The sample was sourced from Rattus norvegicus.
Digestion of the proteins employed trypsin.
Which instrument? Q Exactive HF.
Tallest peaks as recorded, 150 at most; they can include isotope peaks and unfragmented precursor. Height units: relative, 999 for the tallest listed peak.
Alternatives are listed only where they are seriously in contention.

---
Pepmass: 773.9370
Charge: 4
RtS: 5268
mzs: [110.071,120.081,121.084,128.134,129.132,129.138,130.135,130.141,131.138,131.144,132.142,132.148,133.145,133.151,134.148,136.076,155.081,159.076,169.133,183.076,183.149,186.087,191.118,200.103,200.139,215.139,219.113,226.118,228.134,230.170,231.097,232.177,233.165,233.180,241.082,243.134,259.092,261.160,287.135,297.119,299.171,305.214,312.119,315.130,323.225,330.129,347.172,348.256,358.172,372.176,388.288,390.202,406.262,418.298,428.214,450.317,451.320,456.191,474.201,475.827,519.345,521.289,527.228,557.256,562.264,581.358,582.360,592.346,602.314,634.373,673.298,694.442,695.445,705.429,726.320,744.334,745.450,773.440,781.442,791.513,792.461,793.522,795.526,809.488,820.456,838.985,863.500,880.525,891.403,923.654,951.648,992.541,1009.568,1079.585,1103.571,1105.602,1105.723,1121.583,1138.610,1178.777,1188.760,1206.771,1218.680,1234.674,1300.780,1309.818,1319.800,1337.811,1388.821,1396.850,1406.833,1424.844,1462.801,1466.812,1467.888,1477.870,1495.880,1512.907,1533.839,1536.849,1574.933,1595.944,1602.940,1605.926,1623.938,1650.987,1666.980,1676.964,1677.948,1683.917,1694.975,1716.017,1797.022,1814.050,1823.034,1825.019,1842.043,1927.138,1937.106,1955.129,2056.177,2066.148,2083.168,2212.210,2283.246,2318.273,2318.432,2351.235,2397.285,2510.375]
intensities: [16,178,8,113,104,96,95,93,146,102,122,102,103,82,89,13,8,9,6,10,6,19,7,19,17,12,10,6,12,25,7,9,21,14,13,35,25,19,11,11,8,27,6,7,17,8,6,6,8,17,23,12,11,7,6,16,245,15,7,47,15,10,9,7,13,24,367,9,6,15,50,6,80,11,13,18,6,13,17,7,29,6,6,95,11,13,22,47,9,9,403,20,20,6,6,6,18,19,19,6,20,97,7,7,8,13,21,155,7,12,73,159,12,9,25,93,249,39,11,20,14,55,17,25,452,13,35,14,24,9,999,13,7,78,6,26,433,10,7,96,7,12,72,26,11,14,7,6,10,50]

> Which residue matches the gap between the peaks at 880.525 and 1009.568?
It works out to 129.043, which fits glutamate (E) (residue mass 129.043).

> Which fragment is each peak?
451.320: y1 +K[+304.2071]
582.360: y2 +M
695.445: y3 +L
809.488: y4 +N
880.525: y5 +A
1009.568: y6 +E
1138.610: y7 +E
406.262: b1 +[+304.2071]-T
519.345: b2 +L
951.648: b3 +K[+304.2071]
1105.723: b5 +PG
1206.771: b6 +T
1337.811: b7 +M
1424.844: b8 +S
1495.880: b9 +A
1623.938: b10 +Q
1694.975: b11 +A
1842.043: b12 +F
1955.129: b13 +L
792.461: y4-17
863.500: y5-17
992.541: y6-17
1121.583: y7-17
1234.674: y8-17
1188.760: b6-18
1319.800: b7-18
1406.833: b8-18
1477.870: b9-18
1605.926: b10-18
1676.964: b11-18
1677.948: b11-17
838.985: b11-18^2
1825.019: b12-17
1937.106: b13-18
2066.148: b14-18
923.654: a3
1178.777: a6
1309.818: a7
1396.850: a8
1467.888: a9
1595.944: a10
1666.980: a11
1814.050: a12
1927.138: a13
155.081: internal PG
159.076: internal GT
186.087: internal AN
191.118: internal AF-28
200.103: internal AQ
200.139: internal NL-28
215.139: internal LE-28
219.113: internal AF
228.134: internal NL
231.097: internal EE-28
233.165: internal FL-28
241.082: internal EE-18
243.134: internal LE
259.092: internal EE
261.160: internal FL
287.135: internal SAQ
297.119: internal EAN-18
299.171: internal ANL
312.119: internal EEA-18
315.130: internal EAN
330.129: internal EEA
347.172: internal QAF
358.172: internal SAQA
372.176: internal LEE
390.202: internal FLE
428.214: internal EANL
474.201: internal PGTMS
120.081: Imm-F
305.214: tag ion
128.134: tag reporter
129.132: tag reporter
129.138: tag reporter
130.135: tag reporter
130.141: tag reporter
131.138: tag reporter
131.144: tag reporter
132.142: tag reporter
132.148: tag reporter
133.145: tag reporter
133.151: tag reporter
134.148: tag reporter
121.084: Imm-F isotope

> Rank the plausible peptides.
[+304.2071]-TLK[+304.2071]PGTMSAQAFLEEANLMK[+304.2071]
Confidence: confident, 99%

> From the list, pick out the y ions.
y1, y2, y3, y4, y5, y6 and y7.